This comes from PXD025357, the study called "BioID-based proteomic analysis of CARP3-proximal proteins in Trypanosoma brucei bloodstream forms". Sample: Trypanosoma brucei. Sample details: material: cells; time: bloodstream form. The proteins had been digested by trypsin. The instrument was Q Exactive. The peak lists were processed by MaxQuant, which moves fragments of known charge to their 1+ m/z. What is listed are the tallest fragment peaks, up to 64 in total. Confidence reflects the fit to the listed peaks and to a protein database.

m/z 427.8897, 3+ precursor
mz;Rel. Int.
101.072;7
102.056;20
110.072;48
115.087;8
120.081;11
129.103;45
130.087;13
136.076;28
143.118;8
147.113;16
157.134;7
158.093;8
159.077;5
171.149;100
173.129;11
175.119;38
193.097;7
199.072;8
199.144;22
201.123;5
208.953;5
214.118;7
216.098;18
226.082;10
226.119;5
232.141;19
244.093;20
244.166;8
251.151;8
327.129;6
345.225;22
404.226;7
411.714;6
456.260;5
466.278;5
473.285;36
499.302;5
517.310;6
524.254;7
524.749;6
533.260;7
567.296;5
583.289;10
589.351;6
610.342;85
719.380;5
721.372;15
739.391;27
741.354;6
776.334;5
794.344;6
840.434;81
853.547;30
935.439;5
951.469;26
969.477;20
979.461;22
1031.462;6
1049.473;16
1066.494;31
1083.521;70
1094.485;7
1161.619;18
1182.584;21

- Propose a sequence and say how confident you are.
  {"VVNETEHQLGR": 0.99}

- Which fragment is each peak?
  immonium Q 101.07, immonium E 102.06, immonium H 110.07, y1-NH3 158.09, a2 171.15, y1 175.12, b2 199.14, VN internal 214.12, NE-CO internal 216.10, NE-H2O internal 226.08, y2 232.14, NE internal 244.09, y3 345.23, y7-H2O++ 411.71, y4-NH3 456.26, y4 473.29, y9-H2O++ 533.26, y10-NH3++ 583.29, y5 610.34, y6-H2O 721.37, y6 739.39, y7 840.43, y8-H2O 951.47, y8 969.48, y9-NH3 1066.49, y9 1083.52, y10 1182.58